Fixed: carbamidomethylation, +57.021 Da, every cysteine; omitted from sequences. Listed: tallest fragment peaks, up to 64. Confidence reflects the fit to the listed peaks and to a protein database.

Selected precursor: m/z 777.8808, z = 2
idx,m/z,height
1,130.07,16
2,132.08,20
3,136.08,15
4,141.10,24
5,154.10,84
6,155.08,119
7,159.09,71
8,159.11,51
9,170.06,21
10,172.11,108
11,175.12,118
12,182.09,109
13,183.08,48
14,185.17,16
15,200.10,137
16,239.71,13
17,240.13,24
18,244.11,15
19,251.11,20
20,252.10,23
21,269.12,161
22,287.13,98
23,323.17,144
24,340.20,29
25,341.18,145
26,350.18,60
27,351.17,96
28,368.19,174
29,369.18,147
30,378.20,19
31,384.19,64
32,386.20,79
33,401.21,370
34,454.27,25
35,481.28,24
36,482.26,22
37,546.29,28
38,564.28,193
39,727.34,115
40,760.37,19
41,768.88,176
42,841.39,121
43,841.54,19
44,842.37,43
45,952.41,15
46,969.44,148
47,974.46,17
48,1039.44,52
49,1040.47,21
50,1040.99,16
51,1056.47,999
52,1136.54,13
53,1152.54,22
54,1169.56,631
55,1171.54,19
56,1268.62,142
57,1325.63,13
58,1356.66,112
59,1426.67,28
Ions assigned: 175.12 y1 | 401.21 y3 | 564.28 y4 | 727.34 y5 | 841.39 y6 | 969.44 y7 | 1056.47 y8 | 1169.56 y9 | 1268.62 y10 | 200.10 b2 | 287.13 b3 | 386.20 b4 | 384.19 y3-NH3 | 952.41 y7-NH3 | 1039.44 y8-NH3 | 1152.54 y9-NH3 | 182.09 b2-H2O | 183.08 b2-NH3 | 269.12 b3-H2O | 368.19 b4-H2O | 369.18 b4-NH3 | 481.28 b5-H2O | 482.26 b5-NH3 | 974.46 b9-NH3 | 1136.54 b10-H2O | 172.11 a2 | 768.88 precursor-H2O²⁺ | 136.08 imm(Y)
Putative IDs: {"QASVISQNYYPER": "very high"}
PTMs: none; Chemical formula: C68H103N19O23; Precursor error: -0.2 ppm; Share of listed intensity explained: 76%; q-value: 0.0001

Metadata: Material from Verticillium dahliae JR2 was analysed. Experimental condition: strain: JR2; material: mycelium; medium: potato dextrose medium; time: 72 h growth; extract: GFP-Trap affinity pull-down. The peptides result from digestion with trypsin. The experiment used Q Exactive HF as its mass spectrometer. These are deconvoluted peaks, so an ion of higher charge, the precursor included, can appear at its 1+ m/z.